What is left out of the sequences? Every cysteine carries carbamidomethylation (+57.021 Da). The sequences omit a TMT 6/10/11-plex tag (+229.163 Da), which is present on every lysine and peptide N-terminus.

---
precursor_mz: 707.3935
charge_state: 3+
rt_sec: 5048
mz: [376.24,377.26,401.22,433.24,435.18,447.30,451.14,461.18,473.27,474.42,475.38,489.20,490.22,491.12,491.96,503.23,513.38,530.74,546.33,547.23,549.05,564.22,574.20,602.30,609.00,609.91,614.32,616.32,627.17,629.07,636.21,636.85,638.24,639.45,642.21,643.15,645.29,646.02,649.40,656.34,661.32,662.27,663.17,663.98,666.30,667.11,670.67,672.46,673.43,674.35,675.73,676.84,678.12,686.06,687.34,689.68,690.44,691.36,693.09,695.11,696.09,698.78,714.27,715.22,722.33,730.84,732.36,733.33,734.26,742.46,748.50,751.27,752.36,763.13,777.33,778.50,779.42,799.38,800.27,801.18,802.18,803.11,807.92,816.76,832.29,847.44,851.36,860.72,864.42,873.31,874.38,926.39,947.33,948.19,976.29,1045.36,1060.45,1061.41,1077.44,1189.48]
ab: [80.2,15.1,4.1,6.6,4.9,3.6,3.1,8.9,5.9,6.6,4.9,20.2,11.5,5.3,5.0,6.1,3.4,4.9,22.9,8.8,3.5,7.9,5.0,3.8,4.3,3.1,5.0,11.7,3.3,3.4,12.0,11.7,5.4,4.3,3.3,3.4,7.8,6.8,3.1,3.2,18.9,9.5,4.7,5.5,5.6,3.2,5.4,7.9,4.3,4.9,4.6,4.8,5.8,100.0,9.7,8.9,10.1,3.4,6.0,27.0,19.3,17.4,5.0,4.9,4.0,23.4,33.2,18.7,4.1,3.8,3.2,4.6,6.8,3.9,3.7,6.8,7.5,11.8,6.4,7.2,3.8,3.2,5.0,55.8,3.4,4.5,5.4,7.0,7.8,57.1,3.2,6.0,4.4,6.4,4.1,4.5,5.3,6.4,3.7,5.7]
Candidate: EEWTTAIQTVADGLK (firm, 99%)
Modifications: only the fixed ones | Formula: C89[13C]8H156N20[15N]2O30 | Precursor error: +0.9 ppm | Cleavages seen: 7 of 14 | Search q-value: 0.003 | From protein: RAC-alpha serine/threonine-protein kinase (AKT1, P31749) | Protein's organism: Homo sapiens | Residues whose order the peaks leave open: E1-W3, T4-A6, I7-V10
Assignments: 376.24: y1, 489.20: y2, 546.33: y3, 661.32: y4, 732.36: y5, 674.35: b3, 947.33: b6, 695.11: b10²⁺, 730.84: b11²⁺, 873.31: b14²⁺, 636.21: b9-H2O²⁺, 686.06: b10-H2O²⁺, 816.76: y13²⁺ or b13²⁺, 377.26: y1 13C, 547.23: y3 13C, 662.27: y4 13C, 733.33: y5 13C

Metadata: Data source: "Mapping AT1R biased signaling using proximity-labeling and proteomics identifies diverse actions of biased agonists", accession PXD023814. organism=Homo sapiens. Sample conditions: material: cells (streptavidin-enriched proximity-labeled proteins); genotype: doxycycline-inducible AT1R-APEX overexpression; extract: biotin-streptavidin enrichment; method: TMT multiplexed labeling, Orbitrap. Digested with trypsin. Precursors were fragmented using CID. Low-resolution MS/MS; allow 0.5 m/z on fragment masses.